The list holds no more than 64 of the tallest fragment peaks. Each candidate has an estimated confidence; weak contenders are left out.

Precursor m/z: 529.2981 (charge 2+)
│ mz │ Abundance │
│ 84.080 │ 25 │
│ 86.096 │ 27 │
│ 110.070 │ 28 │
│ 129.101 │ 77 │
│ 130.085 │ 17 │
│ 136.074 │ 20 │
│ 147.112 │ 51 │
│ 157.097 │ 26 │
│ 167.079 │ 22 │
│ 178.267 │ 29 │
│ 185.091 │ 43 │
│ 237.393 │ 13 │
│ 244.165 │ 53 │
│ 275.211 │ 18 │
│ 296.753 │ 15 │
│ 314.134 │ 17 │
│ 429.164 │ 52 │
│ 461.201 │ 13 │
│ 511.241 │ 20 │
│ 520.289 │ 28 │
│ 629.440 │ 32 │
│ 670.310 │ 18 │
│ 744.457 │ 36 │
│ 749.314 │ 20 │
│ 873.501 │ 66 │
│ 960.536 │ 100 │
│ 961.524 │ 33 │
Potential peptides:
#1 PSEDVAALKK (confident)
Modified residues: none
Mass error: +0.1 ppm
Share of listed intensity explained: 73%
Cleavages seen: 7 of 9
Peptide ends: one end was not made by the enzyme
Residues whose order the peaks leave open: V5-A7
Peak assignments:
immonium K-NH3 84.080
immonium L/I 86.096
y1-H2O 129.101
y1-NH3 130.085
y1 147.112
a2 157.097
b2-H2O 167.079
b2 185.091
y2 275.211
b3 314.134
b4 429.164
precursor-H2O^2 520.289
y6 629.440
b7 670.310
y7 744.457
y8 873.501
y9 960.536

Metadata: Sample conditions: organism: Saccharomyces cerevisiae. Digestion: trypsin. Which fragmentation method? HCD.